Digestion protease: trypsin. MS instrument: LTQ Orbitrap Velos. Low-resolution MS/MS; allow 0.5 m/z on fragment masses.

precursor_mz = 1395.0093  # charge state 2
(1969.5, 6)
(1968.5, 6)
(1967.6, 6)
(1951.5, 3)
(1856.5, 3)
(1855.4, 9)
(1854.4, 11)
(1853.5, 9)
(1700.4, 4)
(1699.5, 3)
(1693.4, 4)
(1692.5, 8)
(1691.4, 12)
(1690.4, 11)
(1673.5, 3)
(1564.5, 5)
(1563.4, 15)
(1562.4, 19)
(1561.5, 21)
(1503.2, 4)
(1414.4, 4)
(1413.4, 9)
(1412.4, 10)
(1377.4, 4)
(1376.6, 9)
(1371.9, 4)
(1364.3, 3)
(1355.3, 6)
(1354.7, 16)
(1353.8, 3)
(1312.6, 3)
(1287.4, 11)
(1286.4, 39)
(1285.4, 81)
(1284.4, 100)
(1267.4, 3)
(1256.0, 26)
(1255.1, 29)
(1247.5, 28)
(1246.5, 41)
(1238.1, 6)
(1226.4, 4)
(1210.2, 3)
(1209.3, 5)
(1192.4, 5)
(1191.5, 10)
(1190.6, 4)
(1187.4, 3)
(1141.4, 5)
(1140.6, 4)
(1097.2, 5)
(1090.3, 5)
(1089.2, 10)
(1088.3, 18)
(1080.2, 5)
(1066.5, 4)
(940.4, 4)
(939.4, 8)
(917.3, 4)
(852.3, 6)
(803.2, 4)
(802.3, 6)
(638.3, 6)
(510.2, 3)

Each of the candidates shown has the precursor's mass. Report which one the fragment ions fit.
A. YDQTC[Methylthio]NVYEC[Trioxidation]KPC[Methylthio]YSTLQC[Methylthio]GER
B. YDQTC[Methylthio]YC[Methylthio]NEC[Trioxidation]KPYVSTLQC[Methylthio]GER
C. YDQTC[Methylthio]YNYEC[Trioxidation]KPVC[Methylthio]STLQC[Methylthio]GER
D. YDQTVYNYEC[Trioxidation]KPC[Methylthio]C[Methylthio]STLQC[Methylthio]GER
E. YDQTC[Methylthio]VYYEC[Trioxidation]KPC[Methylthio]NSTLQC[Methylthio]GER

Best fit: C
Count of matched b and y ions: 9 for A, 10 for B, 20 for C, 9 for D and 9 for E.

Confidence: probable, 90%
Explained peaks:
510.2: y4
852.3: y7
939.4: y8
940.4: y8+i
1080.2: b8-17
1088.3: y9
1089.2: y9+i
1097.2: b8
1141.4: y18^2
1187.4: y10
1209.3: b9-17
1210.2: b9-17+i
1226.4: b9
1267.4: y11-17
1284.4: y11
1285.4: y11+i
1412.4: y12
1413.4: y12+i
1563.4: y13
1564.5: y13+i
1673.5: a13
1951.5: y16-18